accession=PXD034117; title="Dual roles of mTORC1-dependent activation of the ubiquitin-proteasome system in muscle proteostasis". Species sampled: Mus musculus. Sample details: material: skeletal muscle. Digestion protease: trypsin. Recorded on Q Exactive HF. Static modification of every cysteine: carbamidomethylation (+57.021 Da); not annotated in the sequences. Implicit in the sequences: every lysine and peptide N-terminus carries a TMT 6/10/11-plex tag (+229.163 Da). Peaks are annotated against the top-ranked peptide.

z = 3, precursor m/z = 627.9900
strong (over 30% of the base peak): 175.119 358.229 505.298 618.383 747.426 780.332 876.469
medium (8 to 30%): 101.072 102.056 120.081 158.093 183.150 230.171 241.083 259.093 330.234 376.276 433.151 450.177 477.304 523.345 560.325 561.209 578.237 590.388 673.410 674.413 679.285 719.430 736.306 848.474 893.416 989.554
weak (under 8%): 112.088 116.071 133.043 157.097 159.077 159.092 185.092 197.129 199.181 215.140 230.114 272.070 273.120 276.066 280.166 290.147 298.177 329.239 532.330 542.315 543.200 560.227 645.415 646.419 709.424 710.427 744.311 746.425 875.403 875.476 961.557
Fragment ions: 175.12 -> y1 +R | 290.15 -> y2 +D | 450.18 -> y3 +C | 578.24 -> y4 +Q | 679.29 -> y5 +T | 780.33 -> y6 +T | 893.42 -> y7 +L | 358.23 -> b1 +Q | 505.30 -> b2 +F | 618.38 -> b3 +L | 747.43 -> b4 +E | 876.47 -> b5 +E | 989.55 -> b6 +L | 158.09 -> y1-NH3 | 273.12 -> y2-NH3 | 433.15 -> y3-NH3 | 560.23 -> y4-H2O | 561.21 -> y4-NH3 | 875.40 -> y7-H2O | 330.23 -> a1 | 477.30 -> a2 | 590.39 -> a3 | 719.43 -> a4 | 848.47 -> a5 | 961.56 -> a6 | 197.13 -> int LT-H2O | 215.14 -> int LT | 230.11 -> int TQ | 241.08 -> int EE-H2O | 259.09 -> int EE | 276.07 -> int CD | 101.07 -> immonium Q | 102.06 -> immonium E | 112.09 -> immonium R-NH3 | 120.08 -> immonium F | 133.04 -> immonium C(cam) | 230.17 -> whole tag
Hits:
1) QFLEELLTTQCDR	0.90
PTMs: only the fixed ones; Elemental formula: C78[13C]4H133N20[15N]O27S; Monoisotopic mass: 1880.9505 Da; Explained intensity: 81%; Bonds covered: 12 of 12; Neutral mass: 1880.948 Da; Stretches of unproven order: none